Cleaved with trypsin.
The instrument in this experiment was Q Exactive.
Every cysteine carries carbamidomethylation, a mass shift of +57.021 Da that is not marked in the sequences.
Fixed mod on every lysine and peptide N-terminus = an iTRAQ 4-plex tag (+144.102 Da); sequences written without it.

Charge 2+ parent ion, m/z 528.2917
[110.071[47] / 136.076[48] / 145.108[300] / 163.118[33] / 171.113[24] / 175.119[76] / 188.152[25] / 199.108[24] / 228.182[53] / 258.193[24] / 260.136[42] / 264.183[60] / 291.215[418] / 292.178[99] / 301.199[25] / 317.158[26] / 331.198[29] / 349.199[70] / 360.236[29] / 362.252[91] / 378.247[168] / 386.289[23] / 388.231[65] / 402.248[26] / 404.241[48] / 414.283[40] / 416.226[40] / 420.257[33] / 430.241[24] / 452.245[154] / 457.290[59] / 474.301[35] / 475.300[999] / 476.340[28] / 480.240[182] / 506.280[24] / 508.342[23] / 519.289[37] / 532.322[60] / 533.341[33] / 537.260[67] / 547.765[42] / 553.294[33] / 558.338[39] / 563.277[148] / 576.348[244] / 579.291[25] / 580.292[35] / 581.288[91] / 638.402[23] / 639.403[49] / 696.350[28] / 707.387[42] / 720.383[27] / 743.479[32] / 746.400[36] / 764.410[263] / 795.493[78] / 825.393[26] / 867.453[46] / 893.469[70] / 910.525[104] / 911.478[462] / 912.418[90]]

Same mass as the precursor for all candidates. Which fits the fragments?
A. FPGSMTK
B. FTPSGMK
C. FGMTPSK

Candidate C. b and y ions matched: 3 for A, 3 for B and 10 for C.

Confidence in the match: 99%
Peak annotations: y1+ = 291.22; y2+ = 378.25; y3+ = 475.30; y4+ = 576.35; y5+ = 707.39; y6+ = 764.41; b1+ = 292.18; b2+ = 349.20; b3+ = 480.24; b4+ = 581.29; y2-H2O+ = 360.24; y3-H2O+ = 457.29; y4-H2O+ = 558.34; y6-H2O+ = 746.40; b4-H2O+ = 563.28; a1+ = 264.18; a3+ = 452.25; a4+ = 553.29; prec-H2O++ = 519.29; int(TP-CO) = 171.11; int(TP) = 199.11; whole tag = 145.11